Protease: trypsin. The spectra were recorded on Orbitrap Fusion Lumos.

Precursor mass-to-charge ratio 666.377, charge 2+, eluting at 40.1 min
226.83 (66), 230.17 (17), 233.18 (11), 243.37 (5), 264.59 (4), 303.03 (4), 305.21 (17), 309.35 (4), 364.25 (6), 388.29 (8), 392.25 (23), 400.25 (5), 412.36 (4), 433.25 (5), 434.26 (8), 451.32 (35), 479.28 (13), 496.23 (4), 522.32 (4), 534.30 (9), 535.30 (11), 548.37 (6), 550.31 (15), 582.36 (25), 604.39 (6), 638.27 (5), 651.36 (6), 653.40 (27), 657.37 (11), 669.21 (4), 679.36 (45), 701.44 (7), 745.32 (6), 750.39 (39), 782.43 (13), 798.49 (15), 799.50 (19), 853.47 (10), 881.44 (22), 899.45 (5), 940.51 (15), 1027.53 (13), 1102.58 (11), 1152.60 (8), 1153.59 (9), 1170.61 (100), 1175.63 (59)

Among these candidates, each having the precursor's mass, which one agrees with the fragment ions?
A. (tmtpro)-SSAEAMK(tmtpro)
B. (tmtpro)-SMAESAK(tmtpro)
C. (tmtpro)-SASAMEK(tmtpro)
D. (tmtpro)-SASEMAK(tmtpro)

A, that is, (tmtpro)-SSAEAMK(tmtpro). b and y ions matched: 12 for A, 4 for B, 6 for C and 8 for D.

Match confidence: 0.99
Matched peaks: 679.36 [b(4)], 750.39 [b(5)], 451.32 [y(1)], 653.40 [y(3)], 582.36 [y(2)], 392.25 [b(1)], 881.44 [b(6)], 305.21 [intact tag], 550.31 [b(3)], 940.51 [y(6)], 479.28 [b(2)], 782.43 [y(4)], 657.37 [parent-H2O 2+], 853.47 [y(5)], 364.25 [a(1)], 651.36 [a(4)], 522.32 [a(3)]